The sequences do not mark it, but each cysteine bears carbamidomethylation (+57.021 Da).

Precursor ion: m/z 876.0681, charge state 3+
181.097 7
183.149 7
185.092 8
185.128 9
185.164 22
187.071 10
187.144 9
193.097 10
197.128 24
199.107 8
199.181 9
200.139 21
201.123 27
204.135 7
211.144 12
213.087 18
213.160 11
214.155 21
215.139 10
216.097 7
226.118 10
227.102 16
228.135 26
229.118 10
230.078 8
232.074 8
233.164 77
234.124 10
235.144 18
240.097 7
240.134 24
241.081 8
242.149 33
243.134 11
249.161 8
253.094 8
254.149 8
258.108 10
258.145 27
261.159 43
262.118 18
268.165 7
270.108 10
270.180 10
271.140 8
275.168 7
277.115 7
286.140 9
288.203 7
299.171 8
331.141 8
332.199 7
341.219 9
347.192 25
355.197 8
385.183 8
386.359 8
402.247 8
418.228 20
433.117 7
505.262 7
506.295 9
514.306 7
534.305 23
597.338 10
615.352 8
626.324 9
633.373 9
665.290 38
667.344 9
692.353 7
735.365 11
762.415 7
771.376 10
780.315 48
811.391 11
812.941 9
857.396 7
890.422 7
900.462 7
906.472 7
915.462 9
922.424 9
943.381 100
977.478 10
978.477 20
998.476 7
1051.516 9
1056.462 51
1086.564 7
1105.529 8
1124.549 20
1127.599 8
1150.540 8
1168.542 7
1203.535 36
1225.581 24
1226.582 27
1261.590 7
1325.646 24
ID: FLATSIASSDDDSLFIYDCSAAEK (90%)
Intensity explained: 33% | Species: Homo sapiens | Order not shown by the fragments: F1-L2, T4-L14, A22-K24
Assigned peaks:
- 233.164: a2
- 258.145: y2-H2O
- 261.159: b2
- 332.199: b3
- 347.192: y3
- 418.228: y4
- 433.117: internal SDDD
- 505.262: y5
- 615.352: b6-H2O
- 665.290: y6
- 780.315: y7
- 943.381: y8
- 1056.462: y9
- 1203.535: y10

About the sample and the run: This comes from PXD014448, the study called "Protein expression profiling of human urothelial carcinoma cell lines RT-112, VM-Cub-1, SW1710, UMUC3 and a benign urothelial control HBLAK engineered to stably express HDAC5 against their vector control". Sampled organism(s): Homo sapiens. The sample: strain: UM-UC-3; material: cultured cells; genotype: HDAC5 overexpression (lentiviral); health: urothelial carcinoma; medium: DMEM GlutaMAX with 10% fetal calf serum. Cleaved with trypsin. The measurements used Q Exactive as the mass spectrometer and HCD for fragmentation.